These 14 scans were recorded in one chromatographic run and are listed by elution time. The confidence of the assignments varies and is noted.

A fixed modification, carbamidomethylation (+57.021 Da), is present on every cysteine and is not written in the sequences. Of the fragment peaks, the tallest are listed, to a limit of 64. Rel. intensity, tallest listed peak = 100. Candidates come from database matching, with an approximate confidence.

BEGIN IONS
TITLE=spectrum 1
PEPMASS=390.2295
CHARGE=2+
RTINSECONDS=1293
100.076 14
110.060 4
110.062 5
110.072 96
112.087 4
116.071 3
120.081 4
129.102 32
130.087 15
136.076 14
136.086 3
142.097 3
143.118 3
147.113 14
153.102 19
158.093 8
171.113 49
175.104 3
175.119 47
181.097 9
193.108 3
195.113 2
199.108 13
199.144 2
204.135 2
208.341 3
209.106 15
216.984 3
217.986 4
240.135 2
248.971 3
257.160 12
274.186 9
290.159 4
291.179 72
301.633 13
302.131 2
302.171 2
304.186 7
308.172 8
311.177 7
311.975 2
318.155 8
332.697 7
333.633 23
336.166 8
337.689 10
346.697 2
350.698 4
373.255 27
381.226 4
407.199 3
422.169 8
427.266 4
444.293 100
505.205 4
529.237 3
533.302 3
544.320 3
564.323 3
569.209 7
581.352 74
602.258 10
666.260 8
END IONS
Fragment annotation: 175.119: y1, 274.186: y2, 373.255: y3, 444.293: y4, 581.352: y5, 291.179: y5++, 199.108: b2, 336.166: b3, 407.199: b4, 158.093: y1-NH3, 257.160: y2-NH3, 427.266: y4-NH3, 564.323: y5-NH3, 332.697: y6-H2O++, 181.097: b2-H2O, 318.155: b3-H2O, 171.113: a2, 308.172: a3, 381.226: precursor-H2O++, 199.144: int VV, 110.072: imm H, 112.087: imm R-NH3
Possible peptides:
1. [Delta:H(2)C(2)]-ATHAVVR | 85%

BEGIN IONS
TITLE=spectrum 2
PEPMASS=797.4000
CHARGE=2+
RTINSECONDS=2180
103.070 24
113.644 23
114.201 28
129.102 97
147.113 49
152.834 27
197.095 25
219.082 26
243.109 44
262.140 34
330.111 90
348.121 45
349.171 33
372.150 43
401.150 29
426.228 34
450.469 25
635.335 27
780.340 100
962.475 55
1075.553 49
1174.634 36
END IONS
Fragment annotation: 147.113: y1, 262.140: y2, 349.171: y3, 962.475: y8, 1075.553: y9, 1174.634: y10, 348.121: b3, 129.102: y1-H2O, 330.111: b3-H2O, 401.150: b4-H2O
Possible peptides:
1. ESMAVLEKQDISDK at M+1 | 99%

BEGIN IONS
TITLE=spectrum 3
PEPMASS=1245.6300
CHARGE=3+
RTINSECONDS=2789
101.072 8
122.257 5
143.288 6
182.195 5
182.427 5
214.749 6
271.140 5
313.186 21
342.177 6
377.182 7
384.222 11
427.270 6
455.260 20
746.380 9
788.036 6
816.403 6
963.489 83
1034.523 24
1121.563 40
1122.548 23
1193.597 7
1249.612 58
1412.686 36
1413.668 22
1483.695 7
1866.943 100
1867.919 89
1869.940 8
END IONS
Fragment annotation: 963.489: y9, 1034.523: y10, 1121.563: y11, 1249.612: y13, 1412.686: y14, 1483.695: y15, 1866.943: y19, 1867.919: b15, 271.140: int QAA, 313.186: int ALQ, 384.222: int ALQA, 101.072: imm Q
Possible peptides:
1. YWKEHHFEGIALVEKALQAAYGASAPSMTSATLR at M+1 | 55%
2. YWKEHHFEGIALVEKALQ[Deamidated]AAYGASAPSMTSATLR | 5%
A deamidated peptide is hard to tell from a heavier isotope of the unmodified one.

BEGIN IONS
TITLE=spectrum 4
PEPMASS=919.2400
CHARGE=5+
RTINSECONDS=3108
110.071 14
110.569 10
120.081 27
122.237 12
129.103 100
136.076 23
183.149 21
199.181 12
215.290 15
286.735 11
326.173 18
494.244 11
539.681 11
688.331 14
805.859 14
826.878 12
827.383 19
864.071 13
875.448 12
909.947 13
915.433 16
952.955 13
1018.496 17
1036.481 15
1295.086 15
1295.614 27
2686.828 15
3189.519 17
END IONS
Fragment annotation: 688.331: y6, 1036.481: y9, 826.878: y15++, 1295.086: y23++, 129.103: y1-H2O, 326.173: int PID, 110.071: imm H, 120.081: imm F, 136.076: imm Y, 827.383: y15++ M+1
Possible peptides:
1. KVVSCLSTCIFPDKTTYPIDETMIHNGPPHNSNFGYSYAK at M+3 | 55%

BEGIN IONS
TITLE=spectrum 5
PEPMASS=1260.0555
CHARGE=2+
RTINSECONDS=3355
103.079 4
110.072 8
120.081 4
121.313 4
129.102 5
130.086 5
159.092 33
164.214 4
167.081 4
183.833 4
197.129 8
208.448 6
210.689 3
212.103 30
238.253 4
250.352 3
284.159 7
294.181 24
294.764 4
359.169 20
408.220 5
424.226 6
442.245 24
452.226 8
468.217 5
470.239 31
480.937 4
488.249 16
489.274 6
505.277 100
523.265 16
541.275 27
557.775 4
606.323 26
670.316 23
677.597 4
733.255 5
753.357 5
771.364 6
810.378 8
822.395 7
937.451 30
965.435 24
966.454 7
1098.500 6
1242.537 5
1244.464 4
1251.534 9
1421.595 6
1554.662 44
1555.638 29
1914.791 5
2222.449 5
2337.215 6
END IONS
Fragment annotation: 294.181: y2, 408.220: y3, 505.277: y4, 606.323: y5, 822.395: y7, 1098.500: y9, 1554.662: y13, 197.129: b2, 284.159: b3, 470.239: b4, 541.275: b5, 670.316: b6, 771.364: b7, 965.435: b9, 1421.595: b13, 129.102: y1-H2O, 130.086: y1-NH3, 488.249: y4-NH3, 452.226: b4-H2O, 523.265: b5-H2O, 753.357: b7-H2O, 810.378: b8-H2O, 442.245: a4, 937.451: a9, 1251.534: precursor-NH3++, 212.103: int PN, 359.169: int PNF, 110.072: imm H, 120.081: imm F, 159.092: imm W
Possible peptides:
1. [Delta:H(2)C(2)]-LGSWAETGHPDDEFESETPNFK | 90%

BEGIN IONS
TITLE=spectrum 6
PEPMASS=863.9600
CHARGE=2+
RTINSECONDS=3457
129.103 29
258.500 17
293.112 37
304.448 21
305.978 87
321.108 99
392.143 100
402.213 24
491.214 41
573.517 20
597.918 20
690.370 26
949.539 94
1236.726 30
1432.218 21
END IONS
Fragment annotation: 949.539: y9, 321.108: b2, 392.143: b3, 491.214: b4, 129.103: y1-H2O, 293.112: a2
Possible peptides:
1. [Acetyl]-DYAVSTVPVADGLHLK | 40%

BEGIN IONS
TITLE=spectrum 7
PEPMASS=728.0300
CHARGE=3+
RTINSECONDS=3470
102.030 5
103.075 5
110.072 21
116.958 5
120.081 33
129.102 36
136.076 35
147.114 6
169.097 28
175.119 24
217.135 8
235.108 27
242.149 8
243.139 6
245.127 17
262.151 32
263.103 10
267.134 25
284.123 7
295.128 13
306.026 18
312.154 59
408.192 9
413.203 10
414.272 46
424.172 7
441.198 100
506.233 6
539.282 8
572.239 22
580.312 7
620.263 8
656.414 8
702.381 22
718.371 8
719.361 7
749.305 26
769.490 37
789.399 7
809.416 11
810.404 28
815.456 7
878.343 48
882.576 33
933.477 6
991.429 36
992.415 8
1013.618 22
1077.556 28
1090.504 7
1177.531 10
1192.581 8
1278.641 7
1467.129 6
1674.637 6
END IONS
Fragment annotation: 175.119: y1, 262.151: y2, 620.263: y5, 749.305: y6, 878.343: y7, 991.429: y8, 1090.504: y9, 1177.531: y10, 243.139: b4++, 245.127: y2-NH3, 408.192: int PFY, 120.081: imm F, 136.076: imm Y
Possible peptides:
1. QKN[Deamidated]IPFYISVLEENEDSR | 45%
2. QKNIPFYISVLEENEDSR at M+1 | 45%
A deamidated peptide is hard to tell from a heavier isotope of the unmodified one.

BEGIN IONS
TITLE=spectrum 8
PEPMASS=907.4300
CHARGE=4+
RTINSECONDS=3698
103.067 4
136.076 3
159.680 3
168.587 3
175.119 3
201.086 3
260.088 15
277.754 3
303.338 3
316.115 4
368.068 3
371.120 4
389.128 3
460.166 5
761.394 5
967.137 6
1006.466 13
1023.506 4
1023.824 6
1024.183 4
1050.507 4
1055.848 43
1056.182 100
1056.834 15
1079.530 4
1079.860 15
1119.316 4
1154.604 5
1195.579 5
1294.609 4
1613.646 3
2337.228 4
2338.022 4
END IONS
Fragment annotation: 175.119: y1, 761.394: y7, 1154.604: y10, 1195.579: y20++, 1023.506: y26+++, 1055.848: y27+++, 1079.530: y28+++, 260.088: b3, 389.128: b4, 460.166: b5, 371.120: b4-H2O, 316.115: int DEA, 1056.182: y27+++ M+1, 1079.860: y28+++ M+1
Possible peptides:
1. SGDEAPGLFFVDAERVPCRHDDVFFPPSASFR at M+2 | 90%

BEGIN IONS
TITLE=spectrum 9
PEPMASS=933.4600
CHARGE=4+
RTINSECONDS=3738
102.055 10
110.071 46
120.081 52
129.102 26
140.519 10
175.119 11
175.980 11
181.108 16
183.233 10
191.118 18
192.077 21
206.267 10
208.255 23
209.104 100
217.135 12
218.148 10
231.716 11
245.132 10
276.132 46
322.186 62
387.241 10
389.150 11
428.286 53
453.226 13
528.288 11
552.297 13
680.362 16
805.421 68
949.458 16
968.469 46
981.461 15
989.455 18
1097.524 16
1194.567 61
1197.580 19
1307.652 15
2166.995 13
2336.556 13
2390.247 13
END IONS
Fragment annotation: 175.119: y1, 805.421: y7, 968.469: y8, 1097.524: y9, 1194.567: y10, 1307.652: y11, 209.104: b2, 322.186: b3, 453.226: b4, 552.297: b5, 680.362: b6, 1197.580: y21-H2O++, 181.108: a2, 217.135: int LM-CO, 245.132: int LM, 102.055: imm E, 110.071: imm H, 120.081: imm F
Possible peptides:
1. AHLMVQP[Oxidation]LGFHAPDCGKEGFVDLPEYPFGLESR at M+1 | 40%
2. AHLMVQPLGFHAP[Oxidation]DCGKEGFVDLPEYPFGLESR at M+1 | 40%
3. AHLMVQPLGFH[Oxidation]APDCGKEGFVDLPEYPFGLESR at M+1 | 10%
The doubt is over which residue is modified.

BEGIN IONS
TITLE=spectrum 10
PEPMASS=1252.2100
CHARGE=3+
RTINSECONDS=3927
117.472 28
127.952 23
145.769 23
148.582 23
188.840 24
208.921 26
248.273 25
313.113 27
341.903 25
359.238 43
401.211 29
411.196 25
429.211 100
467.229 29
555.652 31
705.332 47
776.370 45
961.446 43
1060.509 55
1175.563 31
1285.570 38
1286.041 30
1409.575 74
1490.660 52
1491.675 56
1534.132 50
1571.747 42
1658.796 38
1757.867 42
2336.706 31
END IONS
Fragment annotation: 359.238: y3, 705.332: y6, 776.370: y7, 961.446: y9, 1060.509: y10, 1175.563: y11, 1490.660: y13, 1409.575: y25++, 429.211: b5, 313.113: b4-NH3, 411.196: b5-H2O, 401.211: a5, 1491.675: y13 M+1
Possible peptides:
1. AGSNVMQTFTFSASEDN[Deamidated]MESKWEDVNAAACDLAR at M+1 | 70%
2. AGSNVMQTFTFSASEDNMESKWEDVNAAACDLAR at M+2 | 15%
A deamidated peptide is hard to tell from a heavier isotope of the unmodified one.

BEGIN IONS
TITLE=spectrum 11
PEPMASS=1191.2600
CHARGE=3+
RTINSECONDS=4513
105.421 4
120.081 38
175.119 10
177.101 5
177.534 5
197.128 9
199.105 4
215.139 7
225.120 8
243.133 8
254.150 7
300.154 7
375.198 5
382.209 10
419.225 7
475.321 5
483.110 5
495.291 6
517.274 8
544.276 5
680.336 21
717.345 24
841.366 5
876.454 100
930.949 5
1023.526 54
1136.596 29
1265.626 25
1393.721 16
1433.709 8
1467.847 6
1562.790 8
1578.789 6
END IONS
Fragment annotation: 175.119: y1, 375.198: y3, 517.274: y5, 680.336: y6, 876.454: y8, 1023.526: y9, 1136.596: y10, 1393.721: y12, 1562.790: y28++, 243.133: b2, 300.154: b3, 544.276: b5, 1578.789: b15, 225.120: b2-H2O, 1265.626: b23-H2O++, 215.139: a2, 197.128: int PV, 254.150: int PGV, 382.209: int PGVQ, 495.291: int PGVQI, 120.081: imm F
Possible peptides:
1. ELGFPGVQIGTHVNEWDLNAQELFPVYAAAER at M+1 | 75%
2. ELGFPGVQIGTHVN[Deamidated]EWDLNAQELFPVYAAAER | 5%
A deamidated peptide is hard to tell from a heavier isotope of the unmodified one.

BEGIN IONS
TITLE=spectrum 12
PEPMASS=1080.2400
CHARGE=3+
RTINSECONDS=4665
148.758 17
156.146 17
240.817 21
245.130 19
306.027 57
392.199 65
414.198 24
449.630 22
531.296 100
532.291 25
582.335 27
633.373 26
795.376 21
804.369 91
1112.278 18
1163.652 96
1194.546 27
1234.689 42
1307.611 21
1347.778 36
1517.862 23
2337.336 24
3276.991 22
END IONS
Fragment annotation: 531.296: y4, 1163.652: y9, 582.335: y9++, 1234.689: y10, 1347.778: y11, 1517.862: y13, 1194.546: b11, 1307.611: b12, 804.369: b16++, 795.376: b16-H2O++, 392.199: int PFF, 633.373: int PFFLK
Possible peptides:
1. ESQELAQHAAEIGADGIAVIAPFFLKPWTK at M+1 | 90%

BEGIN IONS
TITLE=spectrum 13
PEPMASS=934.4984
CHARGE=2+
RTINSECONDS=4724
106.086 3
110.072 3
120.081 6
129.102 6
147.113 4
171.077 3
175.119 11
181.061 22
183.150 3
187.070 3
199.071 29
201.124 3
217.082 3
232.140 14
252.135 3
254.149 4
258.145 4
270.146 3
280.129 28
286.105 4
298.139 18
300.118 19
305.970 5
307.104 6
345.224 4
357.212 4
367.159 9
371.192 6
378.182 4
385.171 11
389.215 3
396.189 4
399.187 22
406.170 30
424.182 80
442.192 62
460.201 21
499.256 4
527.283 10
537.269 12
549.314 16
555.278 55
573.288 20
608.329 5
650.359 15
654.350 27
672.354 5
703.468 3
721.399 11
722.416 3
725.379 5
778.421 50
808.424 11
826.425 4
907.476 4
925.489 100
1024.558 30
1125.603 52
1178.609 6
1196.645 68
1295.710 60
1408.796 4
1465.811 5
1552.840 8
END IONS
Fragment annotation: 175.119: y1, 232.140: y2, 345.224: y3, 549.314: y5, 650.359: y6, 721.399: y7, 778.421: y8, 925.489: y9, 1024.558: y10, 1125.603: y11, 1196.645: y12, 1295.710: y13, 1408.796: y14, 1465.811: y15, 1552.840: y16, 217.082: b2, 460.201: b5, 573.288: b6, 672.354: b7, 907.476: y9-H2O, 199.071: b2-H2O, 298.139: b3-H2O, 385.171: b4-H2O, 442.192: b5-H2O, 555.278: b6-H2O, 654.350: b7-H2O, 725.379: b8-H2O, 826.425: b9-H2O, 201.124: int TV, 258.145: int SGI, 357.212: int VSGI, 120.081: imm F
Possible peptides:
1. [Acetyl]-SSVSGIVATVFGATGFLGR | 65%

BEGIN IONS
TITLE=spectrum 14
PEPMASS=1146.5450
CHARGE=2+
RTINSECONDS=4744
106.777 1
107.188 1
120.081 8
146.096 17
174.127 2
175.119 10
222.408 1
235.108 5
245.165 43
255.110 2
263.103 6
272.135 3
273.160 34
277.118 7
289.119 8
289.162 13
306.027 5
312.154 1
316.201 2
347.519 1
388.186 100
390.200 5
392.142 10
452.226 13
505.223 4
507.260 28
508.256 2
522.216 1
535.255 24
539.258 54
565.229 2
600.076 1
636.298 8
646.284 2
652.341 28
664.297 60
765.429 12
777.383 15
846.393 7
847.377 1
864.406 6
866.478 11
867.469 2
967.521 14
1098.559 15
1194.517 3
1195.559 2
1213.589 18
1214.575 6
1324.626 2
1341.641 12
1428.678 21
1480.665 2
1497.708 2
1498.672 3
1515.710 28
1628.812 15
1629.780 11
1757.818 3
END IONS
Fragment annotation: 175.119: y1, 289.162: y2, 452.226: y3, 539.258: y4, 652.341: y5, 765.429: y6, 866.478: y7, 967.521: y8, 1098.559: y9, 1213.589: y10, 1341.641: y11, 1428.678: y12, 1515.710: y13, 273.160: b2, 388.186: b3, 535.255: b4, 664.297: b5, 777.383: b6, 864.406: b7, 272.135: y2-NH3, 1324.626: y11-NH3, 1497.708: y13-H2O, 1498.672: y13-NH3, 646.284: b5-H2O, 245.165: a2, 507.260: a4, 636.298: a5, 235.108: int FD-CO, 263.103: int FD, 277.118: int FE, 390.200: int FEL, 392.142: int DFE, 120.081: imm F
Possible peptides:
1. [Delta:H(2)C(2)]-VFDFELSSQDMTTLLSYNR | 85%

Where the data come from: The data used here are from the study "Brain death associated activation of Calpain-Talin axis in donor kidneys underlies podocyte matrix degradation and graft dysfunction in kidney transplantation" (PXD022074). Taxon: Homo sapiens. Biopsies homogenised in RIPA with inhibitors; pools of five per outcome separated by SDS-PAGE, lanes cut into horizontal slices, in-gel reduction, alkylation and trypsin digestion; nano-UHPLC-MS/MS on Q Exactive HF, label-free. The sample: run type: fraction series; material: kidney cortex biopsy, pooled; fraction: gel slice 16. Protein digestion was performed with trypsin. MS instrument: Q Exactive HF.